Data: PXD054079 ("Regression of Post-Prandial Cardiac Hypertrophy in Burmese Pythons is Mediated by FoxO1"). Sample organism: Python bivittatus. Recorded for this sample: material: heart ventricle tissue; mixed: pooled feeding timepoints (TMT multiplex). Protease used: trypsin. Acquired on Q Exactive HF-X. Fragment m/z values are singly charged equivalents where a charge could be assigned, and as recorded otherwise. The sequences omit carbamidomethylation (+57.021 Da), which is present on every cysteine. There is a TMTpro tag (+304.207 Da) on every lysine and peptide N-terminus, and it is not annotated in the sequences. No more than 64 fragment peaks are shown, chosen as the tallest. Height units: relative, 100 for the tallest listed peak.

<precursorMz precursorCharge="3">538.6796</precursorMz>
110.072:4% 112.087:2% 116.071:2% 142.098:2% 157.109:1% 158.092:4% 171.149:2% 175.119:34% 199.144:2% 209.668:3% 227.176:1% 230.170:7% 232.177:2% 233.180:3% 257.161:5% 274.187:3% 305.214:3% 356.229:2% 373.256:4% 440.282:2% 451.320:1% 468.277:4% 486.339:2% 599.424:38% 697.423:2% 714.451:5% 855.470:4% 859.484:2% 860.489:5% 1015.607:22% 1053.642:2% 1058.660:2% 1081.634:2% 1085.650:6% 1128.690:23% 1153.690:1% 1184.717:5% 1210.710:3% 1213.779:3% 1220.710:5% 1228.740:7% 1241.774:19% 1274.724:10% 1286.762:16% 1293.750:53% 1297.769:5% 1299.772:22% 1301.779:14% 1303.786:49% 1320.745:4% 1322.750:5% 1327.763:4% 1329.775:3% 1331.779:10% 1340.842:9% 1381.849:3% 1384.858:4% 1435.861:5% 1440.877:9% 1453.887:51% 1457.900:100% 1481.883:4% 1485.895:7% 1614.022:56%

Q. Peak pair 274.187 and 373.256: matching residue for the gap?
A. The step is 99.069; valine (V) has residue mass 99.068 and matches it.

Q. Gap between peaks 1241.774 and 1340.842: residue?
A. A difference of 99.068 is observed; it matches valine (V), residue mass 99.068.

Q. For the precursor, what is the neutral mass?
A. Applying (m/z − 1.00728) × 3 yields 1613.017 Da.

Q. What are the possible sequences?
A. YKDLIVVR, probability 99%

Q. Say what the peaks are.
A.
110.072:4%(unknown) 112.087:2%(imm R-NH3) 116.071:2%(unknown) 142.098:2%(unknown) 157.109:1%(y1-H2O) 158.092:4%(y1-NH3) 171.149:2%(unknown) 175.119:34%(y1) 199.144:2%(unknown) 209.668:3%(unknown) 227.176:1%(unknown) 230.170:7%(unknown) 232.177:2%(unknown) 233.180:3%(unknown) 257.161:5%(y2-NH3) 274.187:3%(y2) 305.214:3%(whole tag) 356.229:2%(y3-NH3) 373.256:4%(y3) 440.282:2%(a1) 451.320:1%(unknown) 468.277:4%(b1) 486.339:2%(y4) 599.424:38%(y5) 697.423:2%(y6-NH3) 714.451:5%(y6) 855.470:4%(unknown) 859.484:2%(unknown) 860.489:5%(unknown) 1015.607:22%(b3) 1053.642:2%(unknown) 1058.660:2%(unknown) 1081.634:2%(unknown) 1085.650:6%(unknown) 1128.690:23%(b4) 1153.690:1%(unknown) 1184.717:5%(unknown) 1210.710:3%(unknown) 1213.779:3%(a5) 1220.710:5%(unknown) 1228.740:7%(unknown) 1241.774:19%(b5) 1274.724:10%(unknown) 1286.762:16%(unknown) 1293.750:53%(unknown) 1297.769:5%(unknown) 1299.772:22%(unknown) 1301.779:14%(unknown) 1303.786:49%(unknown) 1320.745:4%(unknown) 1322.750:5%(unknown) 1327.763:4%(unknown) 1329.775:3%(unknown) 1331.779:10%(unknown) 1340.842:9%(b6) 1381.849:3%(unknown) 1384.858:4%(unknown) 1435.861:5%(unknown) 1440.877:9%(unknown) 1453.887:51%(unknown) 1457.900:100%(unknown) 1481.883:4%(unknown) 1485.895:7%(unknown) 1614.022:56%(p)

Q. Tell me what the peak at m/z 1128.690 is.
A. The peak at m/z 1128.690 is assigned to b4, which represents the first 4 residues (YKDL), charge 1+.

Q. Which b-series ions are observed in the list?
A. b1, b3, b4, b5 and b6.